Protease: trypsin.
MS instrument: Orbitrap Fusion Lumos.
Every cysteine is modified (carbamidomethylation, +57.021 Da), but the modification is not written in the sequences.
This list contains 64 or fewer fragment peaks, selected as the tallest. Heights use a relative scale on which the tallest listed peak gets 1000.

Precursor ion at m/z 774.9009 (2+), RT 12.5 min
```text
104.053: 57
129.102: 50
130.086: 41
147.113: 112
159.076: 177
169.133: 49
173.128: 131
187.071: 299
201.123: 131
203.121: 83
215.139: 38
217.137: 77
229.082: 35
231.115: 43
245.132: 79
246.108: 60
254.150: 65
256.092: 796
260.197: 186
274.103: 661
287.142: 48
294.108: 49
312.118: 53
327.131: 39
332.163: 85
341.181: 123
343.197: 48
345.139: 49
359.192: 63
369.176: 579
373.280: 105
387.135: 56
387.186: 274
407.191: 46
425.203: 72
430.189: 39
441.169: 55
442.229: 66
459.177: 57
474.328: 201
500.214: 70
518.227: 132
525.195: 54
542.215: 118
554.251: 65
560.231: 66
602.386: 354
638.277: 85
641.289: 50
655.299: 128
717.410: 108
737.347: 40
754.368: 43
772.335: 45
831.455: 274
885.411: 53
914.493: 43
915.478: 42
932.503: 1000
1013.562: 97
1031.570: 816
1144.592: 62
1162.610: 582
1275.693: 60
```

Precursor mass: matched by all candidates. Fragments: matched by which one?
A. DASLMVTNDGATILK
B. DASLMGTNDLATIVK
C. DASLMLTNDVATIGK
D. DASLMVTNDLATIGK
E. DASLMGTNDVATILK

Candidate A.

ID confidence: 0.99
Identified fragments: 147.11: y1; 260.20: y2; 373.28: y3; 474.33: y4; 602.39: y6; 717.41: y7; 831.46: y8; 932.50: y9; 1031.57: y10; 1162.61: y11; 1275.69: y12; 187.07: b2; 274.10: b3; 387.19: b4; 518.23: b5; 129.10: y1-H2O; 130.09: y1-NH3; 914.49: y9-H2O; 915.48: y9-NH3; 1013.56: y10-H2O; 1144.59: y11-H2O; 256.09: b3-H2O; 369.18: b4-H2O; 500.21: b5-H2O; 159.08: a2; 246.11: a3; 359.19: a4; 173.13: int SL-CO; 201.12: int SL; 203.12: int MV-CO; 215.14: int TI; 217.14: int LM-CO; 231.12: int MV; 245.13: int LM; 332.16: int SLM; 343.20: int GATI; 345.14: int DGAT; 104.05: Imm-M